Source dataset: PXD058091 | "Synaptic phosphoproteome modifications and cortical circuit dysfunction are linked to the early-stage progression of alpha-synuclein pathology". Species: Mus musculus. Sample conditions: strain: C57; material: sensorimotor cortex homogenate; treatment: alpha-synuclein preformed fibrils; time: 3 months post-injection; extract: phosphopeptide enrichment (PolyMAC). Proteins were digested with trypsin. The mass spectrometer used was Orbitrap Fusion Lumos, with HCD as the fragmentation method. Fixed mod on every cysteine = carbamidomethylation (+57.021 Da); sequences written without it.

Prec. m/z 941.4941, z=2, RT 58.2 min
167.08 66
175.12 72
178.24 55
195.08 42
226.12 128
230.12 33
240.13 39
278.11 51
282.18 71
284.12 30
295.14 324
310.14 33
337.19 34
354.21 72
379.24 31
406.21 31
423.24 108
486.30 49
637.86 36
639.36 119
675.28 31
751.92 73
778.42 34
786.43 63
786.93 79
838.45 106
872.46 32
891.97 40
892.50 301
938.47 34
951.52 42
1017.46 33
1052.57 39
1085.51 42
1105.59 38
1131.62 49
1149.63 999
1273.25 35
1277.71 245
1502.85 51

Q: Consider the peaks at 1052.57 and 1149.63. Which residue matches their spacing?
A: Observed 97.06, residue mass 97.05, matched to proline (P).

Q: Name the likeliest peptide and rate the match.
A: {"VLS[Phospho]PQKPTITLSAYQR": "confident"}

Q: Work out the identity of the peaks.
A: 175.12 = y(1), 838.45 = y(7), 951.52 = y(8), 1052.57 = y(9), 1149.63 = y(10), 1277.71 = y(11), 639.36 = y(11)++, 1502.85 = y(13), 751.92 = y(13)++, 891.97 = y(15)++, 1131.62 = y(10)-H2O, 786.43 = y(14)-H3PO4++, 282.18 = b(3)-H3PO4, 379.24 = b(4)-H3PO4, 892.50 = p-H3PO4++, 226.12 = internal PQ, 354.21 = internal PQK, 786.93 = y(14)-H3PO4++ iso1

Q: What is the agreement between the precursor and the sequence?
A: Using the theoretical m/z of 941.4953, one obtains an error of -1.3 ppm.

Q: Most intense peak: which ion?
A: The peak at m/z 1149.63 is the ion y(10), which here means the last 10 residues (PTITLSAYQR), charge 1+.

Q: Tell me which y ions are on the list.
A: y1, y7, y8, y9, y10, y11, y13 and y15.